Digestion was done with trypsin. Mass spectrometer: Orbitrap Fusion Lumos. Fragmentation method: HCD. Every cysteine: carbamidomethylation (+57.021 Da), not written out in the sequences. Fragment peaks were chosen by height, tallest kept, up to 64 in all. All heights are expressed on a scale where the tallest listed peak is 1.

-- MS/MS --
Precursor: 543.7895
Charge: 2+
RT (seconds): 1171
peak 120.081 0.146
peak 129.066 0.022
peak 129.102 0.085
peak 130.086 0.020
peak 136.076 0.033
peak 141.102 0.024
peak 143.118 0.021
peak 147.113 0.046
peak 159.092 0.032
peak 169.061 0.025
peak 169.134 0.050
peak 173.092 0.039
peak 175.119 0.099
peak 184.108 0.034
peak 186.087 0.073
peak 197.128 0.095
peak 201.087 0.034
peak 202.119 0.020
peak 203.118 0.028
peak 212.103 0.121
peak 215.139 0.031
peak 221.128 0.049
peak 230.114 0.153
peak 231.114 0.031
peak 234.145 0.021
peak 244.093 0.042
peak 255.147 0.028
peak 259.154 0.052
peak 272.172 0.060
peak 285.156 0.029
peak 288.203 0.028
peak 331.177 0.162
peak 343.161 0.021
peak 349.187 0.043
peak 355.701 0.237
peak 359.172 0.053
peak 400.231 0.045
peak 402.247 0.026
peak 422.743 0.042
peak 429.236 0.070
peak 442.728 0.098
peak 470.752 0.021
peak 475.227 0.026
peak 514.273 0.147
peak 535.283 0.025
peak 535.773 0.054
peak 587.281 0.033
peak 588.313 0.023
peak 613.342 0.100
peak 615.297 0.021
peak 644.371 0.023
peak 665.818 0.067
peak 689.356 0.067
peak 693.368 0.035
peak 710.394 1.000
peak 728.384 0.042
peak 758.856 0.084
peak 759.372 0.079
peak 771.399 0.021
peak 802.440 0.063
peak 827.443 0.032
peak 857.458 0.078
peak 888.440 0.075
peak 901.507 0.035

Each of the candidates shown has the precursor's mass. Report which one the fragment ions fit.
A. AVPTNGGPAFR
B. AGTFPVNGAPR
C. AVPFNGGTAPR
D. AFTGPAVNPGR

Answer: B
Per candidate, the matched b and y ions number 1 for A, 11 for B, 2 for C and 4 for D.

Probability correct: 0.99
Peaks accounted for: 120.081 is imm. F, 129.066 is b2, 169.134 is int PV-CO, 175.119 is y1, 197.128 is int PV, 202.119 is a3, 212.103 is b3-H2O, 230.114 is b3, 255.147 is y2-NH3, 272.172 is y2, 355.701 is y7^2, 359.172 is b4-H2O, 400.231 is y4, 429.236 is y8^2, 470.752 is y9-H2O^2, 514.273 is y5, 613.342 is y6, 693.368 is y7-NH3, 710.394 is y7, 857.458 is y8